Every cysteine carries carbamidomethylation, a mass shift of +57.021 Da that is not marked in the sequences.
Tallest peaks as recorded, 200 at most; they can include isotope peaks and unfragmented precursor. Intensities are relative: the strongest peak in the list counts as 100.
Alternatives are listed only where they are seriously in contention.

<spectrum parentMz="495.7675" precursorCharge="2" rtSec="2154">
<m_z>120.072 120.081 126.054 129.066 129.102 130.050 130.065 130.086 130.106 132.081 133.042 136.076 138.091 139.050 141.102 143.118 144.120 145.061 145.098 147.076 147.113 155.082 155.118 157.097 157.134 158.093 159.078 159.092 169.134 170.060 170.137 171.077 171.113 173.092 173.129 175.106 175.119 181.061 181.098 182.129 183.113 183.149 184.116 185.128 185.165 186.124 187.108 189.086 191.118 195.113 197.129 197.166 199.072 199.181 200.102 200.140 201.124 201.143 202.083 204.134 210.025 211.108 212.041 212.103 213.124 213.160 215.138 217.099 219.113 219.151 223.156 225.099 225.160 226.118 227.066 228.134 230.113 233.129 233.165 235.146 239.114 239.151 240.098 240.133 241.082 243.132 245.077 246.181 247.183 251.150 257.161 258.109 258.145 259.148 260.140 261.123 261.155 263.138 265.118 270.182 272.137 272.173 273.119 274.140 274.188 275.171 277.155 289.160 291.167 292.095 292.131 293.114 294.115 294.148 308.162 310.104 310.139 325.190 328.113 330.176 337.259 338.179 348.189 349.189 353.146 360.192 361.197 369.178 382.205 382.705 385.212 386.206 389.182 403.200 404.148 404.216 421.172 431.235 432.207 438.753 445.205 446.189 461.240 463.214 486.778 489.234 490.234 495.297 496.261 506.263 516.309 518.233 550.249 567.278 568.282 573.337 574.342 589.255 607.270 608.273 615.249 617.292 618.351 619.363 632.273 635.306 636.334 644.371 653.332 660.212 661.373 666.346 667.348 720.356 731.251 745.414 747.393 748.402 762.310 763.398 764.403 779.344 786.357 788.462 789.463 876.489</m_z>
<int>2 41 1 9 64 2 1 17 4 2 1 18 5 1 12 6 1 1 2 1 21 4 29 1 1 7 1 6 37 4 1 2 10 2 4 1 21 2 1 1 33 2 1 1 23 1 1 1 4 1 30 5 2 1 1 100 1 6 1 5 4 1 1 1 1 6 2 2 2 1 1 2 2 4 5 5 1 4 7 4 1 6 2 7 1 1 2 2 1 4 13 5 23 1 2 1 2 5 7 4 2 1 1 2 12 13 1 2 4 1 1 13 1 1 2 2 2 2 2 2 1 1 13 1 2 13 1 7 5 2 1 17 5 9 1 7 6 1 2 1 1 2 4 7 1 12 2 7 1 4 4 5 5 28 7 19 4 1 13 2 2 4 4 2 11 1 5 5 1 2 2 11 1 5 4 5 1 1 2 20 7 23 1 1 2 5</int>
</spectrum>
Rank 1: NLPVYEQK (0.99)
PTMs: none; Formula: C45H71N11O14; Calculated mass: 989.5182 Da; Precursor mass error: +2.3 ppm; Matched intensity: 38%; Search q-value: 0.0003; From protein: ATP-dependent helicase HrpA, putative (TDE_1654, Q73M56); Protein's organism: Treponema denticola; Neutral mass: 989.520 Da; Order not shown by the fragments: none
Peaks accounted for: 129.102 is y(1)-H2O, 130.086 is y(1)-NH3, 136.076 is imm. Y, 147.113 is y(1), 200.140 is a(2), 201.143 is a(2) 13C, 211.108 is b(2)-NH3, 228.134 is b(2), 257.161 is y(2)-H2O, 258.145 is y(2)-NH3, 259.148 is y(2)-NH3 13C, 275.171 is y(2), 308.162 is b(3)-NH3, 325.190 is b(3), 360.192 is internal PVY, 361.197 is internal PVY 13C, 382.205 is y(6)²⁺, 382.705 is y(6)²⁺ 13C, 386.206 is y(3)-H2O, 404.216 is y(3), 421.172 is internal YEQ, 489.234 is internal PVYE, 490.234 is internal PVYE 13C, 550.249 is y(4)-NH3, 567.278 is y(4), 568.282 is y(4) 13C, 617.292 is internal PVYEQ, 666.346 is y(5), 667.348 is y(5) 13C, 763.398 is y(6), 764.403 is y(6) 13C, 876.489 is y(7)

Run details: The origin of the sample is Treponema denticola ATCC 35405. For digestion, trypsin was used. Data were collected with HCD fragmentation on Q Exactive.